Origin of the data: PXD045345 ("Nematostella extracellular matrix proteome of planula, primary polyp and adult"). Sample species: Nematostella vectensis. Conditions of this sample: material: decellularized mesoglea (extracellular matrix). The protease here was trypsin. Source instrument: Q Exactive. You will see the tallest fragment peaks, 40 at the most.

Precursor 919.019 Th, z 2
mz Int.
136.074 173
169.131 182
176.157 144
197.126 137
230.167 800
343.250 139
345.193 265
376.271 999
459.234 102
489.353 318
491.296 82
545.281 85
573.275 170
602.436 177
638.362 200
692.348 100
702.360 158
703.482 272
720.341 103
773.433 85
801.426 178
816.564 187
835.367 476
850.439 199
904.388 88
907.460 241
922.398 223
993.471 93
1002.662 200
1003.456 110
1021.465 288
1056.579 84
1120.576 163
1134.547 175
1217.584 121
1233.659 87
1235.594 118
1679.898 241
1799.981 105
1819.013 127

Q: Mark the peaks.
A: {"y(1)": 376.271, "y(2)": 489.353, "y(3)": 602.436, "y(4)": 703.482, "y(5)": 816.564, "y(7)": 1002.662, "b(1)": 345.193, "b(2)": 459.234, "b(3)": 573.275, "b(4)": 720.341, "b(5)": 835.367, "b(6)": 922.398, "b(7)": 1021.465, "b(8)": 1134.547, "b(9)": 1235.594, "b(6)-H2O": 904.388, "b(7)-H2O": 1003.456, "b(9)-H2O": 1217.584, "a(3)": 545.281, "a(4)": 692.348, "a(7)": 993.471, "intact tag": 230.167}

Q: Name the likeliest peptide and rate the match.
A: [TMT6plex]-DNNFDSVITLIK[TMT6plex] - 99%

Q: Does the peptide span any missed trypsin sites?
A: No, none.

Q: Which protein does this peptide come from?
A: type I protein arginine methyltransferase (NEMVEDRAFT_v1g179399, A7RLI7), residues 141 to 152.

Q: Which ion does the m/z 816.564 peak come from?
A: m/z 816.564 is due to y(5), that is, the last 5 residues (ITLIK), charge 1+.